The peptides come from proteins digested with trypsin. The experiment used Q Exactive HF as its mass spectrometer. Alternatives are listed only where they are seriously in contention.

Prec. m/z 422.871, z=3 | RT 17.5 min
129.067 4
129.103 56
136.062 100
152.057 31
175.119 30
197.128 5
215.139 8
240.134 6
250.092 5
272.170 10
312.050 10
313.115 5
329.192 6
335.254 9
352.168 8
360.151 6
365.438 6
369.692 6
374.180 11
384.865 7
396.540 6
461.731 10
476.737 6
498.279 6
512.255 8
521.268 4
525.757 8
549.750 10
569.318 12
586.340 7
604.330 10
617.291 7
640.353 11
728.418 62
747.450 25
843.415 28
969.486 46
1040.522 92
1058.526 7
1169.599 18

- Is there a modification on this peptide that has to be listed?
  Yes. To be listed: phosphorylation on S4.

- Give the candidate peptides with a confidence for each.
  KAGS(ph)DAAASRPR
P(correct): 0.99
Close rivals: nothing close

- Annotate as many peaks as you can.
  1040.522 [y11-H3PO4] | 728.418 [y7] | 969.486 [y10-H3PO4] | 175.119 [y1] | 569.318 [y5-NH3] | 640.353 [y6-NH3] | 272.170 [y2] | 512.255 [b6-H3PO4] | 586.340 [y5] | 240.134 [b3-NH3] | 498.279 [y4-NH3] | 329.192 [y6++] | 129.067 [AG internal]

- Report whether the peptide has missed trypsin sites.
  It contains 1, located after K1.